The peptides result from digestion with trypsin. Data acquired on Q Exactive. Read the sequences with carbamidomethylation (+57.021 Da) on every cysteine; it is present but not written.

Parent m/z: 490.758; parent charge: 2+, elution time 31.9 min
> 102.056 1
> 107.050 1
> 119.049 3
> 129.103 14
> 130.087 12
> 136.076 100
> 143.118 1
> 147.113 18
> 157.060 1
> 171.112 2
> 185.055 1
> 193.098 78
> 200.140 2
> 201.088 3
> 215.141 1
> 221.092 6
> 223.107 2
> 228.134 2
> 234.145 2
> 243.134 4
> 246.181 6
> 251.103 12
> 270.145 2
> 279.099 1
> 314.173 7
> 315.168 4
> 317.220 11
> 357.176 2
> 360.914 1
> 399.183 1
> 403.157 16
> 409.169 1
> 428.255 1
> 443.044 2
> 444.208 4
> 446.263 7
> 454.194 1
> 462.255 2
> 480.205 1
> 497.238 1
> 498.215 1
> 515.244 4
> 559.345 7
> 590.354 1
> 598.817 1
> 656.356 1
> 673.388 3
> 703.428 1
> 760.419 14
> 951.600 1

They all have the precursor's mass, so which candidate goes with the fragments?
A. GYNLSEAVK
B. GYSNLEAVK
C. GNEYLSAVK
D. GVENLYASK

B fits best. How many b and y ions does each candidate match? 6 for A, 8 for B, 3 for C and 2 for D.

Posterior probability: 99%
Peak identities: 147.113 is y1; 246.181 is y2; 317.220 is y3; 446.263 is y4; 559.345 is y5; 673.388 is y6; 760.419 is y7; 221.092 is b2; 129.103 is y1-H2O; 130.087 is y1-NH3; 428.255 is y4-H2O; 656.356 is y6-NH3; 193.098 is a2; 143.118 is internal AV-CO; 171.112 is internal AV; 200.140 is internal NL-CO; 201.088 is internal EA; 215.141 is internal LE-CO; 223.107 is internal YS-CO; 228.134 is internal NL; 243.134 is internal LE; 251.103 is internal YS; 314.173 is internal LEA; 315.168 is internal SNL; 357.176 is internal NLE; 444.208 is internal SNLE; 102.056 is Imm-E; 136.076 is Imm-Y